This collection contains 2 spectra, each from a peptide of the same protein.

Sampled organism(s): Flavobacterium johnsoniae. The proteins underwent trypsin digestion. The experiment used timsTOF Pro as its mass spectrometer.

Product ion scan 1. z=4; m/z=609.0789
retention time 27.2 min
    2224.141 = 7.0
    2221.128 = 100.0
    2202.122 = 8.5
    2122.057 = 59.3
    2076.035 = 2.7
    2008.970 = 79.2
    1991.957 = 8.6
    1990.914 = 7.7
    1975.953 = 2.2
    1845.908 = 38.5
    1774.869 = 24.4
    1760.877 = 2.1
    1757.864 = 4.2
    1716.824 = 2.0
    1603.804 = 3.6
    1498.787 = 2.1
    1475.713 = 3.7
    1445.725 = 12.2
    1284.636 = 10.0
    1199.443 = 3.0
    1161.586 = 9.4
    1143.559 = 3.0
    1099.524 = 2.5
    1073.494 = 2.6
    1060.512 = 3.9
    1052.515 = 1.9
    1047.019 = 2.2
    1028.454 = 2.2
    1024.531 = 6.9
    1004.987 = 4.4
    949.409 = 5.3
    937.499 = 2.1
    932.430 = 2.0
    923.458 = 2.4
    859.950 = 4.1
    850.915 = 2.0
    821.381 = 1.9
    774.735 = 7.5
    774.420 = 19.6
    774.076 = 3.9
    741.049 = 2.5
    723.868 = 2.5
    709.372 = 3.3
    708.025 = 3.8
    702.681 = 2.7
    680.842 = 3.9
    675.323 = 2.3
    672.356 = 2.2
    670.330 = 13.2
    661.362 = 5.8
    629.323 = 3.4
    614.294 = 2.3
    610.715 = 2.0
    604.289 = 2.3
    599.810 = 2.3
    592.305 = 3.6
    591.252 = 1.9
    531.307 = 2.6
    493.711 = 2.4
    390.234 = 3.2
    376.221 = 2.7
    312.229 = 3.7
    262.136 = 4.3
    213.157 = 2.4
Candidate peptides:
- LVVLYAGNKDAQHSYIEAAKDK [firm]
Explained peaks: 2221.128 (y20+), 2008.970 (y18+), 2122.057 (y19+), 1845.908 (y17+), 1774.869 (y16+), 670.330 (y18+++), 1161.586 (y10+), 1991.957 (y18-NH3+), 1024.531 (y9+), 1004.987 (y18++), 262.136 (y2+), 1757.864 (y16-NH3+), 680.842 (y12++), 774.076 (y21+++), 708.025 (y19+++), 312.229 (b3+), 1475.713 (y13+), 1603.804 (y14+), 390.234 (y3+), 376.221 (int(VLY)), 741.049 (y20+++), 923.458 (y17++), 213.157 (b2+), 937.499 (y8+), 850.915 (y15-NH3++), 1052.515 (y19-H2O++)

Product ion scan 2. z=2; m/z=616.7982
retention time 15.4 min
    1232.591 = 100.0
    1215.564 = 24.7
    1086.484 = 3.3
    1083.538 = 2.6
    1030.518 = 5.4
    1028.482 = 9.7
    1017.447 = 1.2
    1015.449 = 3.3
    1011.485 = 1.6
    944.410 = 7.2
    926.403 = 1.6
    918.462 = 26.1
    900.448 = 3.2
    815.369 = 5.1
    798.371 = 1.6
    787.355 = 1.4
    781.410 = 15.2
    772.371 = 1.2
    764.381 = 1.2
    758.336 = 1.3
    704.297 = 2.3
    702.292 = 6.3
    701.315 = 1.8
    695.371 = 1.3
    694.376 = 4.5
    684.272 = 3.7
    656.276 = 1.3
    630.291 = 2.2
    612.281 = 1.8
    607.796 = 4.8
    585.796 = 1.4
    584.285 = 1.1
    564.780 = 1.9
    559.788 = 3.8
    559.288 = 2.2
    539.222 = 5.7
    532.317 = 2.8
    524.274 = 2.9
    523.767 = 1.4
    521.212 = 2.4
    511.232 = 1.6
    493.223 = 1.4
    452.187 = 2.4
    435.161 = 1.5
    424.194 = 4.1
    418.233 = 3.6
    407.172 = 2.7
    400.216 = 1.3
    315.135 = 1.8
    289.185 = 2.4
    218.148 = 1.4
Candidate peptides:
- DAQHSYIEAAK [firm]
Explained peaks: 1232.591 (p+), 918.462 (y8+), 781.410 (y7+), 944.410 (b8+), 702.292 (b6+), 539.222 (b5+), 815.369 (b7+), 607.796 (p-H2O++), 694.376 (y6+), 424.194 (a4+), 684.272 (b6-H2O+), 418.233 (y4+), 1015.449 (b9+), 1086.484 (b10+), 900.448 (y8-H2O+), 452.187 (b4+), 289.185 (y3+), 521.212 (b5-H2O+), 559.288 (y10++), 315.135 (b3+), 926.403 (b8-H2O+), 435.161 (b4-NH3+), 218.148 (y2+), 523.767 (y9++), 400.216 (y4-H2O+), 764.381 (y7-NH3+)

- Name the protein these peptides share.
  Molecular chaperone HtpG (SAMN05444388_103243, A0A1M5KWR6).

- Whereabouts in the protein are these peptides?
  LVVLYAGNKDAQHSYIEAAKDK (432-453), DAQHSYIEAAK (441-451).

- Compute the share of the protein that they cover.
  They cover 22 of 627 residues (4%).